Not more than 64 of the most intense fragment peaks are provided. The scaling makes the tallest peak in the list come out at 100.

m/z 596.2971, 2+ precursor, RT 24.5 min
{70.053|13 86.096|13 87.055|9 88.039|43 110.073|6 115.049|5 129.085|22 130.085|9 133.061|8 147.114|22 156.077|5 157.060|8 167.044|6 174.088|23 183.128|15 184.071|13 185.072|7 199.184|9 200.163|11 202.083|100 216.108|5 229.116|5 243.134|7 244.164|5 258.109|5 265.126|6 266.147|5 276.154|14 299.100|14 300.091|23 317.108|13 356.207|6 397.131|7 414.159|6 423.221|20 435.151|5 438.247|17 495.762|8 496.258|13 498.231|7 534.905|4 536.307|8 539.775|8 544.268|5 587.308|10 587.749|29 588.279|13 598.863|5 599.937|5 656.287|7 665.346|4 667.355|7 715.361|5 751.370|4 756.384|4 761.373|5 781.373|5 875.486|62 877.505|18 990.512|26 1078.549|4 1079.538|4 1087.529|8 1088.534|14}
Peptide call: NSDPLEIFEK - 0.99
Modifications: none
Calculated monoisotopic mass: 1190.5819 Da
Matched intensity: 56%
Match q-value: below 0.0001
Species: Pseudomonas putida
Neutral mass: 1190.580 Da
Residues whose order the peaks leave open: N1-S2
Fragment ions: 86.096 [imm L/I], 87.055 [a1], 88.039 [imm D], 130.085 [y1-NH3], 147.114 [y1], 174.088 [a2], 184.071 [b2-H2O], 202.083 [b2], 243.134 [internal LE], 276.154 [y2], 299.100 [b3-H2O], 317.108 [b3], 397.131 [b4-NH3], 414.159 [b4], 423.221 [y3], 438.247 [y7²⁺], 495.762 [y8²⁺], 536.307 [y4], 656.287 [b6], 665.346 [y5], 751.370 [b7-H2O], 875.486 [y7], 990.512 [y8]

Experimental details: The specimen is from Pseudomonas putida KT2440. Sample details: strain: KT2440; material: cell pellet; time: 10 hours. enzyme=trypsin. Instrument for these spectra: 6550 iFunnel Q-TOF LC/MS.